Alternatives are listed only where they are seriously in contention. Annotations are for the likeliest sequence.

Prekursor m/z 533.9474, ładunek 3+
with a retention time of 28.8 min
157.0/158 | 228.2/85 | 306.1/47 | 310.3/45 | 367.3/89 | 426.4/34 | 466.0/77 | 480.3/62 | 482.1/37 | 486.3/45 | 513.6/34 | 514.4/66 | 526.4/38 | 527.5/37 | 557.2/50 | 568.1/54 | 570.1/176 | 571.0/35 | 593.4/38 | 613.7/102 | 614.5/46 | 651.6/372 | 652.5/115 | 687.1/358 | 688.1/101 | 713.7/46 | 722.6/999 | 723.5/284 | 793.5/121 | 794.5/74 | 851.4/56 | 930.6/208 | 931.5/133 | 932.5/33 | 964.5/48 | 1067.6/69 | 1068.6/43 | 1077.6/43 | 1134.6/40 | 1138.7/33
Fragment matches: 310.3 y2 | 367.3 y3 | 480.3 y4 | 593.4 y5 | 793.5 y7 | 930.6 y8 | 466.0 y8^2 | 1067.6 y9 | 1138.7 y10 | 570.1 y10^2 | 651.6 y11^2 | 687.1 y12^2 | 722.6 y13^2 | 157.0 b2 | 228.2 b3 | 794.5 y7 isotope | 931.5 y8 isotope | 1068.6 y9 isotope
Putative peptide: GVAAYAHHAEILGYK [high, 99%]
Elemental formula: C74H110N20O20; Mass error: -0.1 ppm; Share of listed intensity explained: 69%; Bond coverage: 11 of 14; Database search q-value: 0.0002; Observed mass: 1598.820 Da; Residues the ladder does not order: G1-V2, A9-E10, Y14-K15

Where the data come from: Conditions of this sample: organism: enrichment culture (Acetobacterium wieringae and Comamonas sp.); material: cells; medium: H2/bicarbonate minimal medium; treatment: isoprene; time: 10 days. Proteins were subjected to digestion with trypsin. The instrument was Orbitrap Fusion Lumos, and the fragmentation method was HCD. Fragment tolerance: 0.5 m/z.